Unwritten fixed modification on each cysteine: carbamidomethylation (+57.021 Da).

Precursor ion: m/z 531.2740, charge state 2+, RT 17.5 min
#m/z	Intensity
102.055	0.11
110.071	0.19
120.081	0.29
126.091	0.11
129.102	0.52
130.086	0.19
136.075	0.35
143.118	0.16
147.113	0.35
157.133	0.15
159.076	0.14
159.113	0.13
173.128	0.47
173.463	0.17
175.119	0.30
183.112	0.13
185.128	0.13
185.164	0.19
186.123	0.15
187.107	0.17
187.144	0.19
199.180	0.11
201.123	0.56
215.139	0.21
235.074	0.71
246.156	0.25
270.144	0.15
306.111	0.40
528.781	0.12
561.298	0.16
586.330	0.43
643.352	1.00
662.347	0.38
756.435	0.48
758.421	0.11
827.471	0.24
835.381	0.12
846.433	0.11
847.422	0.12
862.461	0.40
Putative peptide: M(ox)SALGPGGLSR (prob. 99%)
Modified residues: oxidation on M1
Elemental formula: C43H76N14O15S
Calculated monoisotopic mass: 1060.5335 Da
Explained intensity: 33%
Bonds covered: 5 of 10
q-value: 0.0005
Neutral mass: 1060.533 Da
What each peak is: y1 (175.119), y6 (586.330), y7 (643.352), y8 (756.435), y9 (827.471), b2 (235.074), b3 (306.111)

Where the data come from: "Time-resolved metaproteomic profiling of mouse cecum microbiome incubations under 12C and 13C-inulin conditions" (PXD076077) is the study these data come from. The enzyme used for digestion was trypsin. Fragmentation by HCD; spectra measured on Orbitrap Fusion.